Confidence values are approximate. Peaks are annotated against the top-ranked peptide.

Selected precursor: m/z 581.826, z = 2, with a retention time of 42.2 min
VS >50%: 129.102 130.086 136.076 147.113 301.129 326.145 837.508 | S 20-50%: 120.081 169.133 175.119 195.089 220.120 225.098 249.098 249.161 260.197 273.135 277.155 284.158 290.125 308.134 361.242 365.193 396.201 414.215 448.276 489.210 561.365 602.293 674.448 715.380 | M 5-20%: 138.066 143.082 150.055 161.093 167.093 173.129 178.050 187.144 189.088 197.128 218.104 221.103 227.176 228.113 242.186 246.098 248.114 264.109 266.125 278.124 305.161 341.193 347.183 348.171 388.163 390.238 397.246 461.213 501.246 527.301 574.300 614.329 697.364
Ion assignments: {"y1": 147.113, "y2": 260.197, "y3": 361.242, "y4": 448.276, "y5": 561.365, "y6": 674.448, "y7": 837.508, "b2": 189.088, "b3": 326.145, "b4": 489.210, "b5": 602.293, "b6": 715.380, "y1-H2O": 129.102, "y1-NH3": 130.086, "y2-H2O": 242.186, "b3-H2O": 308.134, "b6-H2O": 697.364, "a2": 161.093, "a4": 461.213, "a5": 574.300, "int(SH)": 225.098, "int(LL)": 227.176, "int(YL-CO)": 249.161, "int(HY-CO)": 273.135, "int(YL)": 277.155, "int(HY)": 301.129, "int(SHY)": 388.163, "int(YLL)": 390.238, "int(HYL)": 414.215, "int(SHYL)": 501.246, "int(HYLL)": 527.301, "immonium Y": 136.076}
Possible peptides:
1) TSHYLLSTLK (0.99)
Modified residues: none
Molecular formula: C53H87N13O16
Calculated mass: 1161.6394 Da
Explained intensity: 68%
Cleavages seen: 8 of 9
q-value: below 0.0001
Taxon: Proteus mirabilis
Order not fixed by the main ion series: T1-S2

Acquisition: Species listed for the study: Candida albicans and Proteus mirabilis HI4320. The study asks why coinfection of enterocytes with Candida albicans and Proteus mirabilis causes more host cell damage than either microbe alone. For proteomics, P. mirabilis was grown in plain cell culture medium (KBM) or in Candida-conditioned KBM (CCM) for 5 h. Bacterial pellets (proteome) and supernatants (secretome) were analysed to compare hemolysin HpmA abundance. Sample conditions: strain: HI4320; medium: KBM cell culture medium; treatment: none (unconditioned medium); time: 5 h. The digesting enzyme was trypsin. Instrument: Q Exactive HF.